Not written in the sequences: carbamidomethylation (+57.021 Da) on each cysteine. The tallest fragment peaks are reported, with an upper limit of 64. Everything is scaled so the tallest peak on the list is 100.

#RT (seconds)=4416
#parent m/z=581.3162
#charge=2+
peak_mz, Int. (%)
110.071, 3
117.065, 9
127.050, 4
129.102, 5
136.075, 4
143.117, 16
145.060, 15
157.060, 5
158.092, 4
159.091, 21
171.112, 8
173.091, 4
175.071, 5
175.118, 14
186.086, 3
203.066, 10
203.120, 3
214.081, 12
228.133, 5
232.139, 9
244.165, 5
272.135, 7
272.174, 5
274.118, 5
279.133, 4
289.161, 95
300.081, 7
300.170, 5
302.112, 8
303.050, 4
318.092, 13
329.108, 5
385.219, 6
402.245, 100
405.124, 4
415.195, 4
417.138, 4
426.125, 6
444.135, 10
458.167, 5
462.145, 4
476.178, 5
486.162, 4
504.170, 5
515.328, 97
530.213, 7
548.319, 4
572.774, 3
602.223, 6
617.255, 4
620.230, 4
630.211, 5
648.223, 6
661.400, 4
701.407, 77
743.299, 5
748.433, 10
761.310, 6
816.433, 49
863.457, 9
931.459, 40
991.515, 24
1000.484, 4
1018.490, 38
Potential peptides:
#1 AVGADSLLRPY - 0.90
Mods: none | Molecular formula: C52H84N14O16 | Calculated monoisotopic mass: 1160.6190 Da | Precursor error: -1.0 ppm | Bonds covered: 7 of 10 | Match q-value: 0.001 | Measured neutral mass: 1160.618 Da | Specificity: one end was not made by the enzyme
Fragment matches: 279.13 = y2, 548.32 = y4, 661.40 = y5, 748.43 = y6, 863.46 = y7, 991.52 = y9, 171.11 = b2, 228.13 = b3, 143.12 = a2, 136.08 = imm(Y)

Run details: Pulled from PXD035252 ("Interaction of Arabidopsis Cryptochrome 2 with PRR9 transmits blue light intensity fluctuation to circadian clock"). The sample was prepared from Arabidopsis thaliana. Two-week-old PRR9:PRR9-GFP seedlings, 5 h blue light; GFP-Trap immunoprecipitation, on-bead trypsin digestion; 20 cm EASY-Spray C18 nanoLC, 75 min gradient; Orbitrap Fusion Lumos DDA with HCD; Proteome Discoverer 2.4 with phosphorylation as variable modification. Sample details: genotype: PRR9:PRR9-GFP transgenic; material: seedlings; treatment: blue light 40 µmol m-2 s-1; time: 5 h blue light from ZT0 (ZT5); medium: MS medium with 3% sucrose; extract: GFP-Trap immunoprecipitation of PRR9-GFP, on-bead trypsin digest. Digestion protease: trypsin. Instrument: Orbitrap Fusion Lumos (fragmentation by HCD).